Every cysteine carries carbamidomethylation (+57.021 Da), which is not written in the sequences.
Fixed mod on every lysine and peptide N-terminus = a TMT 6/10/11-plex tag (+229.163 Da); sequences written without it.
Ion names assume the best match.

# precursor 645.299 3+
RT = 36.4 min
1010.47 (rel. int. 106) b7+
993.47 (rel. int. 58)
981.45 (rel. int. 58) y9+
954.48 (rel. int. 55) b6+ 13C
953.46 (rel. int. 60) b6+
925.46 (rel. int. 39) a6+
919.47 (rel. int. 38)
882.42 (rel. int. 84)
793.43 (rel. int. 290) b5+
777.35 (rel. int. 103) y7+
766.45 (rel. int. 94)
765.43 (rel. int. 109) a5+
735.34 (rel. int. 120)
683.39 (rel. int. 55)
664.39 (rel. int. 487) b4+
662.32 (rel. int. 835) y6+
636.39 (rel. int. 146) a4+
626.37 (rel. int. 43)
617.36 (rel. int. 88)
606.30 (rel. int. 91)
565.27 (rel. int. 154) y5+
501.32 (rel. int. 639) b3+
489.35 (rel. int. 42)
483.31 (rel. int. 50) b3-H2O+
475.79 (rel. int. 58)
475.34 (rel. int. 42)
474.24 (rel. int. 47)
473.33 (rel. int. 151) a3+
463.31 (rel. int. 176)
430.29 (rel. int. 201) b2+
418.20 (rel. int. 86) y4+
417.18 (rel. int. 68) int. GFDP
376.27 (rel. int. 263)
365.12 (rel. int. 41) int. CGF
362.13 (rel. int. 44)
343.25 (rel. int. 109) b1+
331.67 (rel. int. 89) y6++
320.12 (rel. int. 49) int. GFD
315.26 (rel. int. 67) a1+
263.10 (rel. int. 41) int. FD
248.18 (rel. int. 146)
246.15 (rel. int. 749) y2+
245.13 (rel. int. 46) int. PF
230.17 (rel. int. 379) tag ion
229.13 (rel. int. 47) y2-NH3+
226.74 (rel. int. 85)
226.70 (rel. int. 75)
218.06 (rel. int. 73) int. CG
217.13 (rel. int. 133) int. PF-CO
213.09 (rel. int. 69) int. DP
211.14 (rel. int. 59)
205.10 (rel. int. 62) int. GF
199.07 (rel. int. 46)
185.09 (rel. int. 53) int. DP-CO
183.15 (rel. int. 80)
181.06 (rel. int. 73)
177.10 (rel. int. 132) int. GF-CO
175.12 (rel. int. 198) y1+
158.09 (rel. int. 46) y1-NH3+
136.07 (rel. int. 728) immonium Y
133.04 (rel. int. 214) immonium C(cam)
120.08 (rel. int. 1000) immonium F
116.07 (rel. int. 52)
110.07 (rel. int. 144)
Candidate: LSAYECGFDPFGDAR [99%]
PTMs: only the fixed ones
Formula: C83[13C]4H125N20[15N]O27S
Cleavages seen: 13 of 14
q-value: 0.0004
Protein match: NADH-ubiquinone oxidoreductase chain 3 (ND3, P92533)
Position in protein: 40-54
Species: Arabidopsis thaliana
Measured neutral mass: 1932.875 Da
Residues whose order the peaks leave open: G12-D13

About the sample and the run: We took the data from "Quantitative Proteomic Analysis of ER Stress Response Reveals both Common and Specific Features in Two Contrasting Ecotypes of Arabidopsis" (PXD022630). The sample comes from Arabidopsis thaliana. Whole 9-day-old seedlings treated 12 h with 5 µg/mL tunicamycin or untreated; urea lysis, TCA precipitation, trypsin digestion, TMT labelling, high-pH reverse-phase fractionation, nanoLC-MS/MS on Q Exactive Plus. Sample details: material: whole seedlings. The protein sample was treated with trypsin for digestion. Fragmentation was carried out by HCD.